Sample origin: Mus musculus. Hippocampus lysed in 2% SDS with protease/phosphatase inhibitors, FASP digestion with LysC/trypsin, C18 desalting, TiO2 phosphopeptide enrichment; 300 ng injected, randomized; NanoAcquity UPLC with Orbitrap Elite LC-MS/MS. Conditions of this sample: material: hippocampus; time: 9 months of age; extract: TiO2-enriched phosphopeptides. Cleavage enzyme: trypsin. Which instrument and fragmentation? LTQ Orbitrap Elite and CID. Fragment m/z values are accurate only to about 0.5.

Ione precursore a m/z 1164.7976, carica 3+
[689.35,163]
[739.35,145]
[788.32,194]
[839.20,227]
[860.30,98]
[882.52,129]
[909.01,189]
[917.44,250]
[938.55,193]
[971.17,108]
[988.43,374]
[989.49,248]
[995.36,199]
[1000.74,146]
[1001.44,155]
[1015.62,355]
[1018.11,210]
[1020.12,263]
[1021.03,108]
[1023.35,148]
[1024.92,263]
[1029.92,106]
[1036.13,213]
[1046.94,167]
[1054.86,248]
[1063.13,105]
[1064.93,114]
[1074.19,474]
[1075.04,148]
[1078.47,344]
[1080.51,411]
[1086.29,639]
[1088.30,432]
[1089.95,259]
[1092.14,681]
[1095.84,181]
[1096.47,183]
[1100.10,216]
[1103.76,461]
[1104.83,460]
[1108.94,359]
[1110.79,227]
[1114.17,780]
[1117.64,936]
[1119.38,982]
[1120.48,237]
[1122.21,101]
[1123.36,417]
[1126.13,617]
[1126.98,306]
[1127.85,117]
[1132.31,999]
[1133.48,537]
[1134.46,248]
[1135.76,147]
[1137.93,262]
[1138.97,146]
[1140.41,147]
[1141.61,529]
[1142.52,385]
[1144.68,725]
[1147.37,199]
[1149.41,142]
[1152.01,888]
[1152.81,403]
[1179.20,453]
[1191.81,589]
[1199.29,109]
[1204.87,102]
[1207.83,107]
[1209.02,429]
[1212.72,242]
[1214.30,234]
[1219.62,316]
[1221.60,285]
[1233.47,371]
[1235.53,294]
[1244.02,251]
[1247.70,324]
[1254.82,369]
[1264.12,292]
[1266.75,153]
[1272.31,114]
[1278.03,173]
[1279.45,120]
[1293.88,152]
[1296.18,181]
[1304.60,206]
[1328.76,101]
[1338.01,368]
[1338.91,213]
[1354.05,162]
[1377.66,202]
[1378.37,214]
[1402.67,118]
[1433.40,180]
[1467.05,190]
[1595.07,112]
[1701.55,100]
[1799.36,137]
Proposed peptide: [-17.0265]-QQFHSKPADS[+79.9663]DS[+79.9663]DDDPLEAFMAEVEDQAAR
Match confidence: possible, 55%
Alternatives: [-17.0265]-QQFHS[+79.9663]KPADS[+79.9663]DSDDDPLEAFMAEVEDQAAR (unlikely, 25%); [-17.0265]-QQFHS[+79.9663]KPADSDS[+79.9663]DDDPLEAFMAEVEDQAAR (unlikely, 15%)
The site of the modification is ambiguous.
Protein: ATP-dependent RNA helicase DDX42 (Ddx42, Q810A7)
Position in protein: 100-129
Fragment matches (first sequence):
1132.31: parent-H3PO4+++
1119.38: y10
1114.17: b19++
988.43: y9
1078.47: b18++
917.44: y8
989.49: y9 13C
1120.48: y10 13C
839.20: y15++
1377.66: y24++
788.32: y7
1467.05: b25++
909.01: b15++
689.35: y6
1266.75: y11
739.35: b6
1402.67: b24++
1064.93: b19-H3PO4++
1328.76: y24-H3PO4++ or y23++
1701.55: b14